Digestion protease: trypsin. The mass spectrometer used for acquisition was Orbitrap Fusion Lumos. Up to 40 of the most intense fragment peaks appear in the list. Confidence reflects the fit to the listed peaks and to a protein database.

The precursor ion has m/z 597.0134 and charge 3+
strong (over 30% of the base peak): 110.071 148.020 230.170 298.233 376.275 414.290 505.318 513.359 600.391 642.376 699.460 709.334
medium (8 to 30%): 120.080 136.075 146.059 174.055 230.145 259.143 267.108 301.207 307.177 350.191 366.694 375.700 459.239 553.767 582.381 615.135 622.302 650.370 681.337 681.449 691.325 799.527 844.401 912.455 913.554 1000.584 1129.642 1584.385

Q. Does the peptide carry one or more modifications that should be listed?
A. Yes, it has a TMT 6/10/11-plex tag on the N-terminus and a TMT 6/10/11-plex tag on K12.

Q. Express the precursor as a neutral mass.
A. Take the m/z, subtract 1.00728, multiply what remains by 3, and you get 1788.018 Da.

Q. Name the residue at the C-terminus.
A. K = lysine.

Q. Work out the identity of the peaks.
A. 110.07 (H immonium), 120.08 (F immonium), 230.17 (tag ion), 267.11 (internal HE), 301.21 (b1), 376.28 (y1), 414.29 (b2), 505.32 (y2), 513.36 (b3), 582.38 (b4-H2O), 600.39 (b4), 642.38 (y3), 681.45 (b5-H2O), 699.46 (b5), 913.55 (b7), 1000.58 (b8), 1129.64 (b9-H2O)

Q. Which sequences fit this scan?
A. {"(+229.16)-ALVSVVDSFHEK(+229.16)": "confident"}

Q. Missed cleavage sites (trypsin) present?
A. None.

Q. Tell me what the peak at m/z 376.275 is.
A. Identity of m/z 376.275: y1 - the last residue (K), charge 1+.

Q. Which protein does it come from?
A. Nesprin-1 (Syne1, Q6ZWR6), residues 5145 to 5156.